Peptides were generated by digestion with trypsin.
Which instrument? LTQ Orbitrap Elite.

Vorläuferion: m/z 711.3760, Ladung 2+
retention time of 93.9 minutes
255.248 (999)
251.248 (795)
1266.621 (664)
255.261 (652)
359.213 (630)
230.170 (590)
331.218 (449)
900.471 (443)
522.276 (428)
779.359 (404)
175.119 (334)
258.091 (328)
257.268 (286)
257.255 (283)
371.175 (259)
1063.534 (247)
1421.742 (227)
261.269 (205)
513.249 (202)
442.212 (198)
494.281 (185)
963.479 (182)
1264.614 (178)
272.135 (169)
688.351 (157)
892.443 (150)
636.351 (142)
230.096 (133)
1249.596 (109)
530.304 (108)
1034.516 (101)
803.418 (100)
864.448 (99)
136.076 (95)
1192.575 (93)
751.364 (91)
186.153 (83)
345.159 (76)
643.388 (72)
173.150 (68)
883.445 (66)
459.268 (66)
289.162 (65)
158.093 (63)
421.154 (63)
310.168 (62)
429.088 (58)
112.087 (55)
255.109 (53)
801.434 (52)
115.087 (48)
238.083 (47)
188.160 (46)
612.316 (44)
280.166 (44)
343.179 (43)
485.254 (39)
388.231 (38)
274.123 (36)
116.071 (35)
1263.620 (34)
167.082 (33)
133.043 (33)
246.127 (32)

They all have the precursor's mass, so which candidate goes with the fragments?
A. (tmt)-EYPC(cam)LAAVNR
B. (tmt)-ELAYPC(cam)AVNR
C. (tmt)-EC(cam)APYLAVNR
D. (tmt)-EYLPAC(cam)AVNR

Option A.

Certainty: confident, 99%
Explained peaks: 112.09: imm. R-NH3; 133.04: imm. C(cam); 136.08: imm. Y; 158.09: y1-NH3; 175.12: y1; 230.17: intact tag; 272.14: y2-NH3; 289.16: y2; 331.22: a1; 345.16: int C(cam)LA; 359.21: b1; 371.18: int PC(cam)L; 388.23: y3; 421.15: int YPC(cam); 442.21: int PC(cam)LA; 459.27: y4; 494.28: a2; 513.25: int PC(cam)LAA; 522.28: b2; 530.30: y5; 612.32: int PC(cam)LAAV; 643.39: y6; 751.36: a4; 779.36: b4; 803.42: y7; 864.45: a5; 883.45: y8-NH3; 892.44: b5; 900.47: y8; 963.48: b6; 1034.52: b7; 1063.53: y9; 1421.74: prec